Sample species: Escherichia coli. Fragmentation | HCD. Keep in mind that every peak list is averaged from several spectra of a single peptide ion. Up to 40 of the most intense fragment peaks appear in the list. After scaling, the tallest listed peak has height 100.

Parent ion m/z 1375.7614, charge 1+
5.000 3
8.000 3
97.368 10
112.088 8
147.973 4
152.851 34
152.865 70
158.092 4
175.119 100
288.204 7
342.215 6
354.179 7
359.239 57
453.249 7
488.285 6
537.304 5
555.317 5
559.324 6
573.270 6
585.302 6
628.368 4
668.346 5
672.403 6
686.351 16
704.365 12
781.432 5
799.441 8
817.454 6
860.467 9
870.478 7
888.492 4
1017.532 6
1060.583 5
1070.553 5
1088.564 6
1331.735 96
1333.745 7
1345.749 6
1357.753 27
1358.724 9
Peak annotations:
175.12 y1 +R
288.20 y2 +I
359.24 y3 +A
488.29 y4 +E
559.32 y5 +A
672.40 y6 +L
860.47 y8 +GM
1060.58 y10 +LS
704.37 b7
817.45 b8 +L
888.49 b9 +A
1017.53 b10 +E
1088.56 b11 +A
555.32 b6-18
686.35 b7-18
799.44 b8-18
870.48 b9-18
1070.55 b11-18
1357.75 p-18
1358.72 p-17
112.09 immonium R-17
What it could be:
1) TLTLSGMLAEAIR, very strong, 99%
Calculated monoisotopic mass: 1374.7541 Da; Cleavages seen: 8 of 12; Protein match: Ribose-phosphate pyrophosphokinase (prs, P0A717); Protein's organism: Escherichia coli; Order not shown by the fragments: T1-T3, L4-S5, G6-M7